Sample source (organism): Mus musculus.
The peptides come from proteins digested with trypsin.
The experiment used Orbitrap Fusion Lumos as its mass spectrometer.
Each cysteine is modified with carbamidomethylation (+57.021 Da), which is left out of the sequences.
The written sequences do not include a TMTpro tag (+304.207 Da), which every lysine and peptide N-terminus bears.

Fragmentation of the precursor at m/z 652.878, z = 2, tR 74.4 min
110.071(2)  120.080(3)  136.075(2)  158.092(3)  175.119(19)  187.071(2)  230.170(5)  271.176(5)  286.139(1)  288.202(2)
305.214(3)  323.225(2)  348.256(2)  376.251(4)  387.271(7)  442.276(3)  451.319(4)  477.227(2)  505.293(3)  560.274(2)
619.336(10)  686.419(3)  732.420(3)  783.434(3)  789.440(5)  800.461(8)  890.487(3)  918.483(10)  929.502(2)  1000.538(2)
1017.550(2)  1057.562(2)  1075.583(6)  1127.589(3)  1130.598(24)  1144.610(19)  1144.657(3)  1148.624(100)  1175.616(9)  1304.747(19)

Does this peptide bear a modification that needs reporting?
No, nothing to report.

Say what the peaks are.
158.092 -> y1-NH3; 175.119 -> y1; 271.176 -> y2-NH3; 286.139 -> internal GEV; 288.202 -> y2; 305.214 -> tag ion; 348.256 -> a1; 376.251 -> b1; 387.271 -> y3; 505.293 -> b2; 619.336 -> b3; 686.419 -> y6; 732.420 -> b4; 783.434 -> y7-NH3; 789.440 -> b5; 800.461 -> y7; 890.487 -> a6; 918.483 -> b6; 929.502 -> y8; 1017.550 -> b7; 1304.747 -> precursor

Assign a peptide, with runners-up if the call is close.
  AENLGEVLR | 0.99

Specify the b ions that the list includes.
b1, b2, b3, b4, b5, b6 and b7.

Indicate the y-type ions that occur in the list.
y1, y2, y3, y6, y7 and y8.

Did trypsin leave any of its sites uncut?
The peptide contains none.

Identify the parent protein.
Transmembrane 9 superfamily member 4 (Tm9sf4, Q8BH24), residues 73 to 81.